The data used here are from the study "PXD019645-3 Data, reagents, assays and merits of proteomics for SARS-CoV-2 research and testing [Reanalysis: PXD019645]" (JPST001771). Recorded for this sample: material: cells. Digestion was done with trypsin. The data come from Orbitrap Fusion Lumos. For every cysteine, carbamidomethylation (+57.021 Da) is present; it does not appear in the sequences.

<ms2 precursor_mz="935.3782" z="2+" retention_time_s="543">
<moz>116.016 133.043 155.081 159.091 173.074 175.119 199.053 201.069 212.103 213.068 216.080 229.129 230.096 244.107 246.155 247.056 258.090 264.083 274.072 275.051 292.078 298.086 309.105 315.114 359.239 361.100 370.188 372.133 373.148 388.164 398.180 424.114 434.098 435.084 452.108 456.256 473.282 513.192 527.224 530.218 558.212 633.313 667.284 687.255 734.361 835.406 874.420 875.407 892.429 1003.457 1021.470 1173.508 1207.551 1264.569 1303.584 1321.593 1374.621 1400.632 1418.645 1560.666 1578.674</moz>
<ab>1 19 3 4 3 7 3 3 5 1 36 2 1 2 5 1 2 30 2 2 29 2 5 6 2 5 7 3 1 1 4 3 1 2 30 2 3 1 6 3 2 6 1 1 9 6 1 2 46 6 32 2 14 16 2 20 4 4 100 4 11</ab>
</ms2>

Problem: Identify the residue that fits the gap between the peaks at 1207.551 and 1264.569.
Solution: That is a gap of 57.018, so it matches glycine (G) (residue mass 57.021).

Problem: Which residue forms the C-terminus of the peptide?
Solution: It is arginine (R).

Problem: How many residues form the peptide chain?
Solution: The peptide is 16 residues long.

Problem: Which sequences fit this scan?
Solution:
#1 CMCPGGWEGTTCNIAR, high

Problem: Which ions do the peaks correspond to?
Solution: {"133.043": "a1", "155.081": "int. PG", "159.091": "imm. W", "175.119": "y1", "212.103": "int. PGG", "229.129": "y2-NH3", "230.096": "int. CP-CO", "244.107": "int. GW", "246.155": "y2", "258.090": "int. CP", "264.083": "a2", "292.078": "b2", "315.114": "int. CPG", "359.239": "y3", "372.133": "int. CPGG", "373.148": "int. GWE", "388.164": "int. CNI", "398.180": "int. PGGW", "424.114": "a3", "434.098": "b3-H2O", "452.108": "b3", "456.256": "y4-NH3", "473.282": "y4", "527.224": "int. PGGWE", "633.313": "y5", "734.361": "y6", "835.406": "y7", "874.420": "y8-H2O", "875.407": "y8-NH3", "892.429": "y8", "1003.457": "y9-H2O", "1021.470": "y9", "1207.551": "y10", "1264.569": "y11", "1303.584": "y12-H2O", "1321.593": "y12", "1400.632": "y13-H2O", "1418.645": "y13", "1560.666": "y14-H2O", "1578.674": "y14"}

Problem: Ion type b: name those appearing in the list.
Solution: b2 and b3.